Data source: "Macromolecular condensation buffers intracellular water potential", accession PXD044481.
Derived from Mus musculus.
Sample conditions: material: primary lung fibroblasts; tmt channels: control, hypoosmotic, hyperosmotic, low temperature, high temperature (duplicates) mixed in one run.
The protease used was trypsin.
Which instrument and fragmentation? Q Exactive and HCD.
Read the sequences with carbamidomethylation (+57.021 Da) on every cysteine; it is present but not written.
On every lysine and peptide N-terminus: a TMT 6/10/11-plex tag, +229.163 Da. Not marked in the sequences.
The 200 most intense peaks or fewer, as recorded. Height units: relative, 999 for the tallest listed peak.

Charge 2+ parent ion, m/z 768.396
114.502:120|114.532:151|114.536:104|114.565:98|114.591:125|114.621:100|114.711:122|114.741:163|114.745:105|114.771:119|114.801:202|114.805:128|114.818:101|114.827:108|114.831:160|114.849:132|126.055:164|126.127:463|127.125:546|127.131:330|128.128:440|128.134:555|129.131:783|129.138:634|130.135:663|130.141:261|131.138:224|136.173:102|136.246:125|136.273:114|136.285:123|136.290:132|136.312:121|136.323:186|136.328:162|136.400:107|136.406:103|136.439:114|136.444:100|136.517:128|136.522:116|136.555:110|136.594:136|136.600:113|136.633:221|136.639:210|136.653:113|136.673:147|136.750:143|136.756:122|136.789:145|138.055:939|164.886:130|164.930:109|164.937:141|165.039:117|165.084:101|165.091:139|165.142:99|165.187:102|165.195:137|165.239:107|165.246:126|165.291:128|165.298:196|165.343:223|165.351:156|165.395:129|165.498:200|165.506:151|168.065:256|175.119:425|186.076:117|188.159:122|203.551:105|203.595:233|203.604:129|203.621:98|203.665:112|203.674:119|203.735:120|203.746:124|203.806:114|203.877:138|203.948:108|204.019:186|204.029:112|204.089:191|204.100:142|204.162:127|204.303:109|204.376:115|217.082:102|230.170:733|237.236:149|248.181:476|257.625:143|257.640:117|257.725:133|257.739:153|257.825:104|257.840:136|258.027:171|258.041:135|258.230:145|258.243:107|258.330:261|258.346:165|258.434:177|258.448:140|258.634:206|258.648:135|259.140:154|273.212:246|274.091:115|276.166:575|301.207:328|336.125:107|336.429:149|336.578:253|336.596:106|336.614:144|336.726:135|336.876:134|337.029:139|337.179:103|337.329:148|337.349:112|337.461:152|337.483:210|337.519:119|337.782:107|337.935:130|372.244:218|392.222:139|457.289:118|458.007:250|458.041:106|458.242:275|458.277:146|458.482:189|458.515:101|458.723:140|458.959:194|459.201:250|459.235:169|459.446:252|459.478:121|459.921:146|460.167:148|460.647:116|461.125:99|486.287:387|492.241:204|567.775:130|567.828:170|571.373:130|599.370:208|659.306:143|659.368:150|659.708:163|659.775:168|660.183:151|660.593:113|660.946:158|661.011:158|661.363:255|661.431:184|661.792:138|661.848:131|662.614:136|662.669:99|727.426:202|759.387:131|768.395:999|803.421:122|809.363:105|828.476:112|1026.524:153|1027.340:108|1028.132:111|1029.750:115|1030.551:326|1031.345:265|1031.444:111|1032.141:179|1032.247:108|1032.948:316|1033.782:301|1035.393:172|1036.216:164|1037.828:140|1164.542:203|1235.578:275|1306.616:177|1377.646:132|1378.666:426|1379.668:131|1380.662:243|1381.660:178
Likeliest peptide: AANIQTSESETR
Conf.: 99%
Elemental formula: C59[13C]4H107N18[15N]O25; Calculated mass: 1534.7790 Da; Backbone bonds with an ion: 9 of 11; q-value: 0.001; Measured neutral mass: 1534.777 Da
Peak assignments:
mz,ion
175.119,y1
276.166,y2
492.241,y4
809.363,y7
1164.542,y10
1235.578,y11
301.207,b1
372.244,b2
486.287,b3
599.370,b4
727.426,b5
828.476,b6
259.140,y2-17
273.212,a1
571.373,a4
759.387,prec-18^2
768.395,prec^2
230.170,cleaved tag
126.127,reporter
127.125,reporter
127.131,reporter
128.128,reporter
128.134,reporter
129.131,reporter
129.138,reporter
130.135,reporter
130.141,reporter
131.138,reporter